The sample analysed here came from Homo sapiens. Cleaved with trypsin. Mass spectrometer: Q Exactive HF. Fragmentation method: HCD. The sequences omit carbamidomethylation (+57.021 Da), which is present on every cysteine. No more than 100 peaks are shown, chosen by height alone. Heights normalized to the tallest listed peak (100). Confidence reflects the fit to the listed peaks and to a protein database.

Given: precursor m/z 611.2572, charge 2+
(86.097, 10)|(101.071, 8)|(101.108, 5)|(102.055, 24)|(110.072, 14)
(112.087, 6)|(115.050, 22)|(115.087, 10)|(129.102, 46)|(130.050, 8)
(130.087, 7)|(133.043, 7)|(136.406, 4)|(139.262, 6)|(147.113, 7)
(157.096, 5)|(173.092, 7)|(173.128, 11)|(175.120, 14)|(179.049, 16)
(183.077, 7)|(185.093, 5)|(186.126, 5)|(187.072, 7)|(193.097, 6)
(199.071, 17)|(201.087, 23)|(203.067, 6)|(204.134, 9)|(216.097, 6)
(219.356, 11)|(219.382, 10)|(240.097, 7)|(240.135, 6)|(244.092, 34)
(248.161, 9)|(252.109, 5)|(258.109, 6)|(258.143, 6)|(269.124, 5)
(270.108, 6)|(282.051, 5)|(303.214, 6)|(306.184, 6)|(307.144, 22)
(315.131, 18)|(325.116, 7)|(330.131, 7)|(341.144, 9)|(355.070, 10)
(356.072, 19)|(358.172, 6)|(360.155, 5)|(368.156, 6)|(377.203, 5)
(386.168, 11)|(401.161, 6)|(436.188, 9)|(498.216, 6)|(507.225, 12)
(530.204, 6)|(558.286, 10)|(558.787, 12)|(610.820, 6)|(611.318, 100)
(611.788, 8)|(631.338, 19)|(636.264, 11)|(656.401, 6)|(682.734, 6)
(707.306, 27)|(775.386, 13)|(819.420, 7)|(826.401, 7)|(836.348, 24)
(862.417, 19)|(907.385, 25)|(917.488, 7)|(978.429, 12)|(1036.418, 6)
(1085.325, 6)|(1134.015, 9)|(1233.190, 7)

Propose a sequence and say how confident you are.
GGEAAEAEAEKC
ID confidence: 0.99

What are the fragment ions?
{"244.092": "b3", "707.306": "y6", "907.385": "y8", "102.055": "Imm-E", "836.348": "y7", "115.050": "b2", "307.144": "y2", "315.131": "b4", "179.049": "y1", "978.429": "y9", "507.225": "y4", "636.264": "y5", "386.168": "b5", "436.188": "y3", "330.131": "EAE internal", "240.097": "GEA-H2O internal", "133.043": "Imm-C(cam)", "358.172": "a5", "216.097": "a3", "368.156": "b5-H2O", "258.109": "GEA internal", "101.108": "Imm-K"}

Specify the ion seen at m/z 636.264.
At m/z 636.264: y5, corresponding to the last 5 residues (EAEKC), charge 1+.